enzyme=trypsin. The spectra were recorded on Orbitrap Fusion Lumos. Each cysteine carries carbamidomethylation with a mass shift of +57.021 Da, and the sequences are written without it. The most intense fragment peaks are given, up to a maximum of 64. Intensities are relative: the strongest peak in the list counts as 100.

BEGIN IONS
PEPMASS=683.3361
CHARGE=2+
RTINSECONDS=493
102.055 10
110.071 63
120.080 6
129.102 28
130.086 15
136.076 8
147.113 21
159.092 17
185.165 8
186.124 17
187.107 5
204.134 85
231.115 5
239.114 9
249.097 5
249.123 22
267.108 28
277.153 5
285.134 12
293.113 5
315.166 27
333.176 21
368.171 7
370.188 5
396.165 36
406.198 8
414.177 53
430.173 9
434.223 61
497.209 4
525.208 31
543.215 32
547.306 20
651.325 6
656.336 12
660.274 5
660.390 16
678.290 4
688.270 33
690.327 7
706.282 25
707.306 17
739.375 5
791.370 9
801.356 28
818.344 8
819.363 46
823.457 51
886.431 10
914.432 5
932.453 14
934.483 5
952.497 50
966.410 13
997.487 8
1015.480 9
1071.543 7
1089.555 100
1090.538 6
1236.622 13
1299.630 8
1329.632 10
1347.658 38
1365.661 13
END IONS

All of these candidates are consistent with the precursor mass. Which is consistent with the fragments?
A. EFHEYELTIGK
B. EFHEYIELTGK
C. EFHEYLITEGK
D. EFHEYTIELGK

Result: C, EFHEYLITEGK. Matched fragment ions of the b and y series: 10 for A, 12 for B, 15 for C and 10 for D.

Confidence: 99%
Annotation: {"y9+": 1089.555, "y2+": 204.134, "imm(H)": 110.071, "y4+": 434.223, "b3+": 414.177, "y7+": 823.457, "y8+": 952.497, "b6+": 819.363, "b3-H2O+": 396.165, "b5-H2O+": 688.270, "b4+": 543.215, "b4-H2O+": 525.208, "b6-H2O+": 801.356, "y1-H2O+": 129.102, "internal HE": 267.108, "y3-H2O+": 315.166, "b5+": 706.282, "a2+": 249.123, "y3+": 333.176, "y1+": 147.113, "y5+": 547.306, "y2-H2O+": 186.124, "y6+": 660.390, "y1-NH3+": 130.086, "b7+": 932.453, "y10+": 1236.622, "precursor+": 1365.661, "internal FH": 285.134, "a1+": 102.055, "a6+": 791.370, "b8-H2O+": 1015.480, "internal HEY": 430.173, "internal HE-CO": 239.114, "internal EYL": 406.198, "imm(Y)": 136.076, "y9-H2O+": 1071.543, "imm(F)": 120.080, "internal YL": 277.153, "y8-H2O+": 934.483, "internal HE-H2O": 249.097, "internal EY": 293.113, "y2-NH3+": 187.107, "b7-H2O+": 914.432, "a5+": 678.290}